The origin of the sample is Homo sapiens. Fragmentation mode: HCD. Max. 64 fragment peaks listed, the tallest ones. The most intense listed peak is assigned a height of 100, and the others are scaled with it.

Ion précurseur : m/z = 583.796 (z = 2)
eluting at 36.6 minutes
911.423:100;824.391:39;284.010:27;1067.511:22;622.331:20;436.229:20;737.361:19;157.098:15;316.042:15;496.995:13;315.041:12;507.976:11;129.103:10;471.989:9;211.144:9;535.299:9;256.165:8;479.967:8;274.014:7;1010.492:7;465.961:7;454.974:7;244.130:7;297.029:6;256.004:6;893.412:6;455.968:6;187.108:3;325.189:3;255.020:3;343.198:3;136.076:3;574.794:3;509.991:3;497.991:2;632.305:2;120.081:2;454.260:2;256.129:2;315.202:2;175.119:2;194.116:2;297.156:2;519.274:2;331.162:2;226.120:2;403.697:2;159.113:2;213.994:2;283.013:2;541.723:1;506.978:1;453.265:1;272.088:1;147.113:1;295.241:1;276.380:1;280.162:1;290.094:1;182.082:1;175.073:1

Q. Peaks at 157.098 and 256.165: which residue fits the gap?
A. The gap equals 99.067 and corresponds to valine (V), which has a residue mass of 99.068.

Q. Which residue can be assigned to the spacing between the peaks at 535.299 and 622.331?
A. That is a gap of 87.032, so it matches serine (S) (residue mass 87.032).

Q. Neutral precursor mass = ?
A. Neutral mass = 2 × (m/z − 1.00728) = 1165.577 Da.

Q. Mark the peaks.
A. y1 +R at 175.119, y4 +GGF at 436.229, y5 +V at 535.299, y6 +S at 622.331, y7 +D at 737.361, y8 +S at 824.391, y9 +S at 911.423, y10 +V at 1010.492, y11 +G at 1067.511, b2 +VG at 157.098, b3 +V at 256.165, b4 +S at 343.198, y8-H2O^2+ at 403.697, y9-H2O at 893.412, b4-H2O at 325.189, a2 at 129.103, a4 at 315.202, parent-H2O^2+ at 574.794, internal VS-CO at 159.113, internal SS at 175.073, internal VS at 187.108, internal GVS-H2O at 226.120, internal GVS at 244.130, internal GVSS at 331.162, Imm-F at 120.081

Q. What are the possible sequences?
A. VGVSSDSVGGFR
Confidence: 99%
Could also be: n/a

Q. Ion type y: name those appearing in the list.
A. y1, y4, y5, y6, y7, y8, y9, y10 and y11.